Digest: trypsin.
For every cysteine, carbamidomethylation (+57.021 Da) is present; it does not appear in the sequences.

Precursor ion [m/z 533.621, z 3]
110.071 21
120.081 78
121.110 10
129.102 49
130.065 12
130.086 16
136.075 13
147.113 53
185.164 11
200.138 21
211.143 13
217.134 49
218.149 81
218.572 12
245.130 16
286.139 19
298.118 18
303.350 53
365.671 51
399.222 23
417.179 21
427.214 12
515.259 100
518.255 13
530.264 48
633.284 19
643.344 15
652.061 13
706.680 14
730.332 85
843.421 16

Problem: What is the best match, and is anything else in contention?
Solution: ADVIMILLPDENQK
Posterior probability: 0.99

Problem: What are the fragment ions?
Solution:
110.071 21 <?>
120.081 78 <?>
121.110 10 <?>
129.102 49 <y1-H2O>
130.065 12 <?>
130.086 16 <y1-NH3>
136.075 13 <?>
147.113 53 <y1>
185.164 11 <?>
200.138 21 <?>
211.143 13 <?>
217.134 49 <?>
218.149 81 <?>
218.572 12 <?>
245.130 16 <?>
286.139 19 <b3>
298.118 18 <?>
303.350 53 <?>
365.671 51 <y6 2+>
399.222 23 <b4>
417.179 21 <?>
427.214 12 <?>
515.259 100 <?>
518.255 13 <y4>
530.264 48 <b5>
633.284 19 <y5>
643.344 15 <b6>
652.061 13 <?>
706.680 14 <?>
730.332 85 <y6>
843.421 16 <y7>